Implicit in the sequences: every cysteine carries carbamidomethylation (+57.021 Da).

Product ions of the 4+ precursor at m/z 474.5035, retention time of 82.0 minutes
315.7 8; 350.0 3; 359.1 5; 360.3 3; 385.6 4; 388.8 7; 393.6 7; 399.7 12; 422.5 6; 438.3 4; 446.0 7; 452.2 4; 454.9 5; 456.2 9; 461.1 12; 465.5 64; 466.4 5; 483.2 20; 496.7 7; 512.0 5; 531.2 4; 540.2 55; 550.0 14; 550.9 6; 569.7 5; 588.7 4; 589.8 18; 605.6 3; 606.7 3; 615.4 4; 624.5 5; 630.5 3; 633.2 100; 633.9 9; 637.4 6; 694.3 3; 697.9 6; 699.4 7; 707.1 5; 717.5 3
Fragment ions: 540.2 [y9++]; 589.8 [y10++ +V]; 633.2 [y11++ +S]; 483.2 [b5+]; 717.5 [b7+ +FS]; 699.4 [b7-H2O+]; 399.7 [b8-H2O++]
Rank 1: LGVNVFSVSTDTHFVHK(+8.01), fairly confident
Modifications: a heavy SILAC label on K17
Formula: C80[13C]6H131N21[15N]2O25
Theoretical neutral mass: 1893.9828 Da
Error: +1.1 ppm
Matched intensity: 47%
Cleavages seen: 4 of 16
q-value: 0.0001
Residues whose order the peaks leave open: L1-V5, S9-K17

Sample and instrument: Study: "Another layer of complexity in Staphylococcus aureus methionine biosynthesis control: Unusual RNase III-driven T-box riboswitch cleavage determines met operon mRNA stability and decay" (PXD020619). Sample species: Staphylococcus aureus subsp. aureus str. Newman. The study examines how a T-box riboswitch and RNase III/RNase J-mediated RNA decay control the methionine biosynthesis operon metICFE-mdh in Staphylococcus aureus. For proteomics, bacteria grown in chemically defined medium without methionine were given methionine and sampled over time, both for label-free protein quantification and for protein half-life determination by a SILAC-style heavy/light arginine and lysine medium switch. Digestion was done with trypsin. These are CID spectra. The fragment scans are low resolution (about ±0.5 m/z).